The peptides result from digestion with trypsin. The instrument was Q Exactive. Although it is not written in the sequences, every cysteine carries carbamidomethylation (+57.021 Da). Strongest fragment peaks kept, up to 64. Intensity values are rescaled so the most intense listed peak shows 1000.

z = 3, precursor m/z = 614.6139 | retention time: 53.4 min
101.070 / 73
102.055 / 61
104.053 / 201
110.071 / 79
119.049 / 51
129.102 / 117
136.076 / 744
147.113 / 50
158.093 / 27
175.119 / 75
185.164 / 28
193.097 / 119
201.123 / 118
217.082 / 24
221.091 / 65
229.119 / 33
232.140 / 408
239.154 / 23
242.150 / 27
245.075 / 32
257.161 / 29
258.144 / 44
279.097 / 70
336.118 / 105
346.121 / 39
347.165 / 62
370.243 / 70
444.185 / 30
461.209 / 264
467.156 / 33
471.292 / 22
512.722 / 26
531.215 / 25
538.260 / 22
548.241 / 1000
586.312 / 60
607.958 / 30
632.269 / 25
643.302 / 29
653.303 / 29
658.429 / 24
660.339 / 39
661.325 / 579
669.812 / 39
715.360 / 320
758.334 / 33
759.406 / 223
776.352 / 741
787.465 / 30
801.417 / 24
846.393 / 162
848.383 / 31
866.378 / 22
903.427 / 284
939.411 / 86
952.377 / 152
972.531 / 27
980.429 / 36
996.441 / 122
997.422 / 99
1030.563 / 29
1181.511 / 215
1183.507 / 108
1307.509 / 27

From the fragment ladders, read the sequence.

Precursor neutral mass is 1840.820 Da (m/z 614.6139, charge state 3+).

From a start of water plus a proton (19.018), the y ions read from the C-terminal end:
y1 175.119: +156.101 = R
y2 232.140: +57.021 = G
y3 347.165: +115.025 = D
y4 461.209: +114.044 = N
y5 548.241: +87.032 = S
y6 661.325: +113.084 = L/I
y7 776.352: +115.027 = D
y8 939.411: +163.059 = Y
y9 996.441: +57.030 = G
Taking the last y ion from MH+ leaves 845.39 = an unassigned stretch

b series read N-terminus first; origin at a proton (1.007):
b2 257.161: +256.154 = possibly K + Q (order not shown)
b3 370.243: +113.082 = L/I
b4 471.292: +101.049 = T
b5 586.312: +115.020 = D
b6 715.360: +129.048 = E
b7 846.393: +131.033 = M
b8 903.427: +57.034 = G
b10 1181.511: +278.084 = possibly D + Y, or M + M(+15.99) (order not shown)

These steps get as far as <256.154>LTDEMGYDLSNDGR, leaving the gaps open. Mass does not tell L from I, so L stands for either.

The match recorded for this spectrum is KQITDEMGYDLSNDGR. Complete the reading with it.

- KQ: calculated 256.154, observed 256.154
Whole peptide: calculated 1840.826 Da, measured 1840.820.

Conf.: confident
Ion assignments:
  101.07 immonium Q
  102.06 immonium E
  104.05 immonium M
  136.08 immonium Y
  158.09 y1-NH3
  175.12 y1
  193.10 int GY-CO
  201.12 int LS
  217.08 int TD
  221.09 int GY
  229.12 int DL
  232.14 y2
  242.15 int QI
  245.08 int DE
  257.16 b2
  279.10 int YD
  336.12 int GYD
  346.12 int TDE
  347.17 y3
  370.24 b3
  444.19 y4-NH3
  461.21 y4
  467.16 int MGYD
  471.29 b4
  531.22 y5-NH3
  548.24 y5
  586.31 b5
  661.33 y6
  715.36 b6
  758.33 y7-H2O
  776.35 y7
  846.39 b7
  903.43 b8
  939.41 y8
  996.44 y9
  1181.51 b10